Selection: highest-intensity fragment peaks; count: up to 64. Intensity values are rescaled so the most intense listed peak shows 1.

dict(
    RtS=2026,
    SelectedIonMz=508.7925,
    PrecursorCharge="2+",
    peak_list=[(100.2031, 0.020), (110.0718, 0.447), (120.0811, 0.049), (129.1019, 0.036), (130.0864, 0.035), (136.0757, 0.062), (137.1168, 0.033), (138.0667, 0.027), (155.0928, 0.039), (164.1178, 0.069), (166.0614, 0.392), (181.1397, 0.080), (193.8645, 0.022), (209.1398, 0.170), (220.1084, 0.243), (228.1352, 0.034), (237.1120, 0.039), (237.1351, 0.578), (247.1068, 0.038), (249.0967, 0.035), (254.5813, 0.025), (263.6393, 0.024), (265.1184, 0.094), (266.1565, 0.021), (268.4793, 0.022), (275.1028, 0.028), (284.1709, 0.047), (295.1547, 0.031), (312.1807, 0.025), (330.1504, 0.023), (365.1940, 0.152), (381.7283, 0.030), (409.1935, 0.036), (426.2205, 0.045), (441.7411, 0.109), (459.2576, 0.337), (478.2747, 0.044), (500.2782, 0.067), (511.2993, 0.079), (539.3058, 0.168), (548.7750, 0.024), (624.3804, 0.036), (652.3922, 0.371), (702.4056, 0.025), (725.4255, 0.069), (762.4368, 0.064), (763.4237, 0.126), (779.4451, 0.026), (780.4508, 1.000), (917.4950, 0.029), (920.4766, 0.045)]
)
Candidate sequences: {"VHQILNMR(+6)": 0.99}
Precursor mass error: +1.2 ppm
Backbone bonds with an ion: 7 of 7
Taxon: Homo sapiens
Precursor neutral mass: 1015.570 Da
Ions assigned: 110.0718 (imm(H)), 181.1397 (y1), 209.1398 (a2), 228.1352 (internal-LN), 237.1351 (b2), 295.1547 (y2-17), 312.1807 (y2), 365.1940 (b3), 409.1935 (y3-17), 426.2205 (y3), 459.2576 (y7^2+), 478.2747 (b4), 500.2782 (p-17^2+), 539.3058 (y4), 652.3922 (y5), 763.4237 (y6-17), 780.4508 (y6)

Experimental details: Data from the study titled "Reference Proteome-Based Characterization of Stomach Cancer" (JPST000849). The sample under study is from Homo sapiens. The sample: strain: SNU-1; material: cells; health: stomach cancer; fraction: fraction 7. Protein cleavage by trypsin. The instrument in this experiment was Q Exactive; ions were fragmented by HCD.